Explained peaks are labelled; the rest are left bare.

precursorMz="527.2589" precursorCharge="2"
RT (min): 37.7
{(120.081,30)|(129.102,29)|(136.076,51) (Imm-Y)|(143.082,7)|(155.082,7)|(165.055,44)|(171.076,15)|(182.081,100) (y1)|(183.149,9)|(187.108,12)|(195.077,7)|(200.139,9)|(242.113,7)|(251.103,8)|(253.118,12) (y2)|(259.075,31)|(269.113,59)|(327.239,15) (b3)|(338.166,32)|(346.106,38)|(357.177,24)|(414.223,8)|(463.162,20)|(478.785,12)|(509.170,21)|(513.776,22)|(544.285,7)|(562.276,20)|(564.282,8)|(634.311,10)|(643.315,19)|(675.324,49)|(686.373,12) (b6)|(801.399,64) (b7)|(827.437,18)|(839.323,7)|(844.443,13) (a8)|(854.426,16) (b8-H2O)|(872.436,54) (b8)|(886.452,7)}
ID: KVVETEDAY - confident, 99%
Mods: none; Intensity explained: 36%; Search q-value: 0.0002; Source protein: Ras-related protein Rab-35 (RAB35, Q15286)

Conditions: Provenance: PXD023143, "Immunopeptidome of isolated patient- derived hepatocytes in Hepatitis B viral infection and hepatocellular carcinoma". Sample: Homo sapiens. Conditions of this sample: extract: HLA-I bound peptides (immunoprecipitation). Enzyme field: none; sample not digested. Instrument = Orbitrap Fusion Lumos; fragmentation = HCD.